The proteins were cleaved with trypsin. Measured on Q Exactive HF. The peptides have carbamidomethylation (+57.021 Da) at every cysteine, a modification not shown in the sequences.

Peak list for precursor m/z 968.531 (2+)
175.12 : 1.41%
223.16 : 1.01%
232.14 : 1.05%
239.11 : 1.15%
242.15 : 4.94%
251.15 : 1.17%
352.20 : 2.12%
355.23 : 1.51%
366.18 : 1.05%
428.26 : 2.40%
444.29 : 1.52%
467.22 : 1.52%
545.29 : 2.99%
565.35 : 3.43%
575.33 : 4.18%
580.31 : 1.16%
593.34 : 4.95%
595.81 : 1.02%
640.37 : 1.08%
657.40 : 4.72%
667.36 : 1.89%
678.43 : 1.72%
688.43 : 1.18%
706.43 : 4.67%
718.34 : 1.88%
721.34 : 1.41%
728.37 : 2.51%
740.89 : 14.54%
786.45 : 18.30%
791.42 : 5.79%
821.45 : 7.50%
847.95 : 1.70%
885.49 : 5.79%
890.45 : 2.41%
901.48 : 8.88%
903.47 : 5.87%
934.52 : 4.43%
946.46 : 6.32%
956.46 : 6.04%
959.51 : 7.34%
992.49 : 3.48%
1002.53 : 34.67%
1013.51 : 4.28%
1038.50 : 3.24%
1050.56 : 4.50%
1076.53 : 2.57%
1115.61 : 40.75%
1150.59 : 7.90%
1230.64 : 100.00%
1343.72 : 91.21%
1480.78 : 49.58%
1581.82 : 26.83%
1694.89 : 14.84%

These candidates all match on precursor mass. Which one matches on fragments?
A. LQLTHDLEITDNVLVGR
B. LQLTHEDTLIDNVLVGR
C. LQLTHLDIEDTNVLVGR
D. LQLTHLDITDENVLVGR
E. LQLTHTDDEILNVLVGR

Option D. How many b and y ions match? 16 for A, 14 for B, 20 for C, 22 for D and 14 for E.

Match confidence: 0.99
Ions assigned:
175.12  y1
223.16  internal-HL-28
232.14  y2
239.11  internal-TH
242.15  b2
251.15  internal-HL
352.20  internal-LTH
355.23  b3
366.18  internal-HLD
444.29  y4
467.22  internal-THLD
565.35  a5
575.33  b5-18
593.34  b5
657.40  y6
678.43  a6
706.43  b6
740.89  y13^2
786.45  y7
791.42  y14^2
821.45  b7
847.95  y15^2
901.48  y8
903.47  y16-17^2
934.52  b8
959.51  parent-18^2
1002.53  y9
1115.61  y10
1230.64  y11
1343.72  y12
1480.78  y13
1581.82  y14
1694.89  y15